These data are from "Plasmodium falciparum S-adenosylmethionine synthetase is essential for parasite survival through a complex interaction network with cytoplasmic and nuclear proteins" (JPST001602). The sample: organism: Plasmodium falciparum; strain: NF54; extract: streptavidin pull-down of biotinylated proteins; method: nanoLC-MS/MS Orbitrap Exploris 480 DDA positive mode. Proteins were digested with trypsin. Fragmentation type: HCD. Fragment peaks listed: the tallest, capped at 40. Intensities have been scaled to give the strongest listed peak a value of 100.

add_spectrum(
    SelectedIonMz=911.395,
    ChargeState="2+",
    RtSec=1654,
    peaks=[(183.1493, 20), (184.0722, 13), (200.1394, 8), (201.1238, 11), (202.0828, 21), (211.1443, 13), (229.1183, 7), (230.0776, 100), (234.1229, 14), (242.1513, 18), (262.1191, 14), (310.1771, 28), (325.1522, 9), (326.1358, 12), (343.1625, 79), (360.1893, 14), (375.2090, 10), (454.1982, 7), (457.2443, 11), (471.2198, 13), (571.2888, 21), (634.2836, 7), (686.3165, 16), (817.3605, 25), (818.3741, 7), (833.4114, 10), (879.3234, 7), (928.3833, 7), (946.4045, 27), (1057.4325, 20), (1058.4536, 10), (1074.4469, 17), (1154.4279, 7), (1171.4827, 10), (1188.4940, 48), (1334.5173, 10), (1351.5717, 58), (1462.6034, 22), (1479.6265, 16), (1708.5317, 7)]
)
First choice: NDLQYNQEMDNFYK, 0.99
Mods: none
Elemental formula: C79H112N20O28S
Theoretical neutral mass: 1820.7676 Da
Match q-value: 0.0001
Neutral mass: 1820.775 Da
Order not fixed by the main ion series: N1-D2, Y13-K14
Labelled peaks: 310.1771 (y2); 457.2443 (y3); 571.2888 (y4); 686.3165 (y5); 817.3605 (y6); 946.4045 (y7); 1074.4469 (y8); 1188.4940 (y9); 1351.5717 (y10); 1479.6265 (y11); 230.0776 (b2); 343.1625 (b3); 471.2198 (b4); 634.2836 (b5); 928.3833 (y7-H2O); 1057.4325 (y8-NH3); 1171.4827 (y9-NH3); 1462.6034 (y11-NH3); 325.1522 (b3-H2O); 326.1358 (b3-NH3); 454.1982 (b4-NH3); 202.0828 (a2); 201.1238 (internal DL-CO); 229.1183 (internal DL); 234.1229 (internal NF-CO); 242.1513 (internal LQ); 262.1191 (internal NF)